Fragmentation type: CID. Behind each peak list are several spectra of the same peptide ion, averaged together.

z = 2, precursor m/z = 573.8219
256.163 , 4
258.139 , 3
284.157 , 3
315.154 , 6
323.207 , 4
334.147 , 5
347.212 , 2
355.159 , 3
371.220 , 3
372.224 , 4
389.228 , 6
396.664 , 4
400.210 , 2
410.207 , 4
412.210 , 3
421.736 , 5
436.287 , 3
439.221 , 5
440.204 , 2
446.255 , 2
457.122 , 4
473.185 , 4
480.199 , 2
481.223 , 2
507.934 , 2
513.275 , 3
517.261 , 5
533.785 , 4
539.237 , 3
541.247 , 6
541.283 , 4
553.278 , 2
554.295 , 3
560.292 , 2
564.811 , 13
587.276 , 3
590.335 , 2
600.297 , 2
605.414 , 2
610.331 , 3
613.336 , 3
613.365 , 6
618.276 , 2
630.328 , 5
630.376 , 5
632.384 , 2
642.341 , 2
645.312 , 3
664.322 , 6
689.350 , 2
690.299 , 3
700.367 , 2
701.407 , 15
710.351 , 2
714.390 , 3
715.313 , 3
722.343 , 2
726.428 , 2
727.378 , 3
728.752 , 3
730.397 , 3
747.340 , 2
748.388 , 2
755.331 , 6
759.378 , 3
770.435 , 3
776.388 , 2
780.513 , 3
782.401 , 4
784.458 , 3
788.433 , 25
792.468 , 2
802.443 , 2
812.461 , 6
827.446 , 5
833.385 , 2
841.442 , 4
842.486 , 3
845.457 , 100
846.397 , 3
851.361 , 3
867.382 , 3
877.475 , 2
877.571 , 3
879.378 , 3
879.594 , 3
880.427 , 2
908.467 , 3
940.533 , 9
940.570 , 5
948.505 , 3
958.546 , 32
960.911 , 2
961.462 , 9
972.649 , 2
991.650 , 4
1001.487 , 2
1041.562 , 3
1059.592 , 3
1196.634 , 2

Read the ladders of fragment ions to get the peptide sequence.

The precursor at m/z 573.8219, charge 2+, has a neutral mass of 1145.629 Da.

We read the y series from the C-terminus, starting from water plus a proton (19.018):
y(n) 389.228: +370.210 = a stretch of undetermined residues
y(n) 630.376: +241.148 = a mass that would fit L/I + Q
y(n) 701.407: +71.031 = A
y(n) 788.433: +87.026 = S
y(n) 845.457: +57.024 = G
y(n) 958.546: +113.089 = L/I
y(n) 1059.592: +101.046 = T
The gap from the last y ion to the whole peptide (MH+) is 87.04, which corresponds to S

With a proton (1.007) as the starting point, the b ladder from the N-terminus reads:
b(n) 517.261: +516.254 = a stretch of undetermined residues
b(n) 645.312: +128.051 = Q

Given the precursor mass, the b ion at 645.312 and the y ion at 389.228 break bonds that are 113.10 apart: L/I

Reading, N- to C-terminus: STLGSAQL[370.210] (unresolved stretches are given as masses). L is written for L/I.

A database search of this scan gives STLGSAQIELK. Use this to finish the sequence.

ELK weighs 370.222, for the gap of 370.210.
Total: 1145.629 Da calculated, 1145.629 Da from the precursor.

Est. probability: 0.99
Identified fragments:
845.457  y8
958.546  y9
788.433  y7
701.407  y6
564.811  prec-H2O 2+
940.533  y9-H2O
389.228  y3
630.376  y5
827.446  y8-H2O
517.261  b6
645.312  b7
1041.562  y10-H2O
770.435  y7-H2O
613.336  y5-NH3
258.139  int LGS
284.157  b3-H2O
371.220  y3-H2O
1059.592  y10
400.210  int SAQI